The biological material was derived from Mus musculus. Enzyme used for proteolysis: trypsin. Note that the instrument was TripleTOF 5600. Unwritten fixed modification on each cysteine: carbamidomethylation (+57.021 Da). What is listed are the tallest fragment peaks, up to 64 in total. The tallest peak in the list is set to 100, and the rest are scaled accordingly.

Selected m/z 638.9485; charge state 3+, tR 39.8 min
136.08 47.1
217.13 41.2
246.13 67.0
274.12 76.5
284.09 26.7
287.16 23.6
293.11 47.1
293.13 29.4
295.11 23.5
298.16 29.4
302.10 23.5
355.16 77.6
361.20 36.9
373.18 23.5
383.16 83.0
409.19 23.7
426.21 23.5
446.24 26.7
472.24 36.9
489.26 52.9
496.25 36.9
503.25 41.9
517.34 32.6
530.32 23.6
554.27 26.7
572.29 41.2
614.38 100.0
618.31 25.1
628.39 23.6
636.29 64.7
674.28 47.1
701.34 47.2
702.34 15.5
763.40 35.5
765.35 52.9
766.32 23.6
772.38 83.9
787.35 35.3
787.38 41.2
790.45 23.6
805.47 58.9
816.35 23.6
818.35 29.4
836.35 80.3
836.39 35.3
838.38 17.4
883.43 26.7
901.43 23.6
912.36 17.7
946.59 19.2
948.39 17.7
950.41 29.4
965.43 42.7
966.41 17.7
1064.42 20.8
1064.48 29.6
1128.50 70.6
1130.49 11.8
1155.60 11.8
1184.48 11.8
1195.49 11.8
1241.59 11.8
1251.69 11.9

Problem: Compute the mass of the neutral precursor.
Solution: (m/z − 1.00728) × 3 = 1913.824 Da.

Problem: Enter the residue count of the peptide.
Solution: 15 residues long.

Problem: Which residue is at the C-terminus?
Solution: Arginine [R].

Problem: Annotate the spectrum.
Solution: y2+ 361.20, y3+ 489.26, y4+ 636.29, y5+ 765.35, y6+ 836.39, y7+ 965.43, y8+ 1128.50, y9+ 1241.59, b3+ 302.10, b6+ 674.28, b7+ 787.35, b8+ 950.41, y3-NH3+ 472.24, y5-CH4SO+ 701.34, y6-CH4SO+ 772.38, y6-H2O+ 818.35, y7-CH4SO+ 901.43, y7-NH3+ 948.39, b3-H2O+ 284.09, b4-H2O+ 383.16, imm. Y 136.08

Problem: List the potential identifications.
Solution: EGDVLCIYEAEM(ox)QWR - 99%

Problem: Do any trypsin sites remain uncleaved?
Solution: Missed sites: 0.